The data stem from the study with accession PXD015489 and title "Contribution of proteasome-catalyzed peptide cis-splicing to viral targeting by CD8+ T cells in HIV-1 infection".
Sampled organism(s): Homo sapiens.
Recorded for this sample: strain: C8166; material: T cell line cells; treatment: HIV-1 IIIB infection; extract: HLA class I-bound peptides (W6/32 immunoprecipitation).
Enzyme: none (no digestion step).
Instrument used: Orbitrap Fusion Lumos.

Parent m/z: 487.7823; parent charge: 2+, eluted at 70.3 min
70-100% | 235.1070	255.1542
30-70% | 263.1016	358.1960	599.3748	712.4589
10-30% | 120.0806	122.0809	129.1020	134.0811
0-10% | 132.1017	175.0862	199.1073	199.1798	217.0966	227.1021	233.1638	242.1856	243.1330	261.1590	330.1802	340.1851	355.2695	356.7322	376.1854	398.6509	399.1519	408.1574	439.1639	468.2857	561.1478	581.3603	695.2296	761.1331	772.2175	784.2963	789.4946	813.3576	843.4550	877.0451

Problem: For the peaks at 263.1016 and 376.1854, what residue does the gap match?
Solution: Gap: 113.0838 | Match: leucine or isoleucine (L/I) | Residue mass: 113.0841

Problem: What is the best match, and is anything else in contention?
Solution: DFLLKPEL - 90%

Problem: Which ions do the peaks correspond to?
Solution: 235.1070 is a2, 358.1960 is y3, 263.1016 is b2, 712.4589 is y6, 599.3748 is y5, 120.0806 is imm F, 376.1854 is b3, 227.1021 is int(PE), 233.1638 is int(FL-CO), 132.1017 is y1, 242.1856 is int(LK), 340.1851 is y3-H2O, 355.2695 is int(LLK), 261.1590 is int(FL), 843.4550 is b7, 243.1330 is y2-H2O, 199.1073 is int(PE-CO), 356.7322 is y6++, 581.3603 is y5-H2O

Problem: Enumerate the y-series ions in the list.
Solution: y1, y3, y5 and y6.

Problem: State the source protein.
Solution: ATP-dependent RNA helicase DDX39A (DDX39A, O00148), residues 48 to 55 (other genes whose proteins hold it: 1).